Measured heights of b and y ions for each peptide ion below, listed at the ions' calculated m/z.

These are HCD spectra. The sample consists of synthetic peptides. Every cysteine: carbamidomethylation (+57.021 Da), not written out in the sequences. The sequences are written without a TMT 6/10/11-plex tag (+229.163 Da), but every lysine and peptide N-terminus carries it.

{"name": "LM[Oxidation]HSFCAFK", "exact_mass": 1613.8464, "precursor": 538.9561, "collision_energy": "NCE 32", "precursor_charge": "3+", "peak_mz": [262.18, 314.18, 343.25, 357.69, 376.28, 377.71, 431.23, 451.24, 490.29, 511.24, 523.34, 546.76, 594.38, 627.35, 714.38, 754.41, 861.45, 901.48, 988.51], "rel_int": [20, 440, 60, 630, 630, 120, 180, 30, 180, 220, 1000, 110, 970, 400, 140, 920, 40, 380, 110], "assignment": ["y2^2", "b3^2", "b1", "b4^2", "y1", "y4^2", "b5^2", "y5^2", "b2", "b6^2", "y2", "b7^2", "y3", "b3", "b4", "y4", "b5", "y5", "y6"]}

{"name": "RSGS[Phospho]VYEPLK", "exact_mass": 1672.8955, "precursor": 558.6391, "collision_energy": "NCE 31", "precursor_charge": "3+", "peak_mz": [193.64, 237.16, 245.18, 265.67, 293.71, 349.17, 358.23, 376.28, 386.27, 480.23, 489.36, 530.32, 544.75, 586.41, 593.28, 715.46, 878.52, 977.59], "rel_int": [20, 10, 10, 60, 290, 50, 10, 490, 20, 90, 250, 20, 230, 1000, 10, 110, 80, 30], "assignment": ["b1^2", "b2^2", "y2^2", "b3^2", "y3^2", "b4^2", "y4^2", "y1", "b1", "b6^2", "y2", "b3", "b7^2", "y3", "b8^2", "y4", "y5", "y6"]}

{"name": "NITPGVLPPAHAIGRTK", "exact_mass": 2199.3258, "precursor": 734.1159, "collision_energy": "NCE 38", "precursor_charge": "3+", "peak_mz": [344.21, 376.28, 457.30, 477.32, 506.32, 558.34, 590.36, 638.89, 690.45, 695.43, 712.42, 803.53, 811.49, 822.00, 874.57, 924.57, 1011.63, 1082.66, 1179.72, 1276.77, 1389.85, 1643.00], "rel_int": [1000, 460, 530, 110, 50, 620, 160, 470, 100, 50, 460, 70, 400, 80, 180, 200, 150, 120, 280, 490, 60, 70], "assignment": ["b1", "y1", "b2", "y2", "y7^2", "b3", "y9^2", "y10^2", "y4", "y11^2", "b5", "y5", "b6", "y14^2", "y6", "b7", "y7", "y8", "y9", "y10", "y11", "y14"]}

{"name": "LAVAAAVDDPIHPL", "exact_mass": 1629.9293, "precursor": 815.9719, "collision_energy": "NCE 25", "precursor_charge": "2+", "peak_mz": [229.15, 343.25, 366.21, 414.29, 513.36, 576.35, 584.40, 655.43, 691.38, 701.90, 726.47, 750.42, 806.40, 825.54, 940.57, 1055.59, 1118.58, 1265.73, 1288.69, 1402.79], "rel_int": [110, 40, 160, 40, 50, 230, 40, 40, 80, 1000, 50, 30, 10, 40, 100, 250, 20, 180, 10, 20], "assignment": ["y2", "b1", "y3", "b2", "b3", "y5", "b4", "b5", "y6", "b12^2", "b6", "b13^2", "y7", "b7", "b8", "b9", "y11", "b11", "y13", "b12"]}

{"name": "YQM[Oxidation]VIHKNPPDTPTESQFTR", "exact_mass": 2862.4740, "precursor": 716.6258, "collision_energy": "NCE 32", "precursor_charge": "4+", "peak_mz": [175.12, 423.24, 458.94, 483.24, 496.95, 509.27, 521.29, 529.30, 533.76, 551.29, 600.00, 633.68, 638.33, 662.01, 666.03, 668.33, 687.90, 688.33, 699.70, 742.73, 744.92, 767.37, 868.42, 880.48, 899.49, 923.98, 950.01, 965.47, 992.51, 1049.05, 1066.52, 1181.54, 1278.60, 1375.65], "rel_int": [125, 83, 208, 458, 708, 83, 83, 417, 42, 42, 917, 333, 292, 125, 83, 208, 208, 1000, 83, 125, 875, 417, 292, 125, 125, 208, 83, 458, 167, 83, 292, 83, 167, 125], "assignment": ["y1", "y3", "b7^3", "y8^2", "b8^3", "b6^2", "b2", "b9^3", "y9^2", "y4", "b11^3", "b12^3", "y5", "y15^3", "b13^3", "b3", "b7^2", "y12^2", "y16^3", "b15^3", "b8^2", "y6", "y7", "b5", "b11^2", "y14^2", "b12^2", "y8", "y15^2", "y16^2", "y9", "y10", "y11", "y12"]}

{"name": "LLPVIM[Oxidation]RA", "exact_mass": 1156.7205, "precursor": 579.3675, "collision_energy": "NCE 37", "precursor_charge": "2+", "peak_mz": [246.16, 343.25, 456.34, 534.84, 553.39, 605.34, 652.46, 702.40, 765.54, 815.48, 912.58], "rel_int": [90, 880, 1000, 40, 70, 10, 590, 130, 270, 60, 20], "assignment": ["y2", "b1", "b2", "b7^2", "b3", "y5", "b4", "y6", "b5", "y7", "b6"]}

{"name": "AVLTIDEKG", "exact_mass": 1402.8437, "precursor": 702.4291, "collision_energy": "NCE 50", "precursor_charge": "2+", "peak_mz": [301.21, 400.28, 433.30, 513.36, 562.34, 614.41, 677.37, 842.52], "rel_int": [1000, 450, 90, 160, 60, 60, 30, 30], "assignment": ["b1", "b2", "y2", "b3", "y3", "b4", "y4", "b6"]}

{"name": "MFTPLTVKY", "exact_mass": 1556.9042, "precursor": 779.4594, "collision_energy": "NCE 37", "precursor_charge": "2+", "peak_mz": [361.21, 508.28, 539.34, 609.33, 638.41, 688.92, 706.38, 739.46, 819.46, 852.54, 920.51, 949.59, 1019.58, 1050.64, 1197.71], "rel_int": [680, 670, 530, 810, 260, 270, 10, 360, 210, 90, 240, 1000, 150, 220, 230], "assignment": ["b1", "b2", "y2", "b3", "y3", "b8^2", "b4", "y4", "b5", "y5", "b6", "y6", "b7", "y7", "y8"]}

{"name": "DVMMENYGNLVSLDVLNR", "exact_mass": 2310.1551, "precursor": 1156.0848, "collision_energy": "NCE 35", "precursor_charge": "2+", "peak_mz": [175.12, 345.20, 402.25, 444.27, 501.31, 575.31, 616.34, 706.35, 729.43, 816.46, 835.39, 915.53, 949.43, 1028.61, 1112.50, 1142.65, 1169.52, 1199.67, 1283.56, 1362.74, 1396.64, 1476.78, 1495.71, 1605.82, 1736.86, 1810.86, 1867.90, 1966.97], "rel_int": [250, 730, 140, 530, 1000, 590, 130, 330, 60, 270, 420, 150, 340, 80, 180, 70, 80, 280, 180, 140, 140, 200, 100, 110, 120, 60, 70, 50], "assignment": ["y1", "b1", "y3", "b2", "y4", "b3", "y5", "b4", "y6", "y7", "b5", "y8", "b6", "y9", "b7", "y10", "b8", "y11", "b9", "y12", "b10", "y13", "b11", "y14", "y15", "b14", "y16", "y17"]}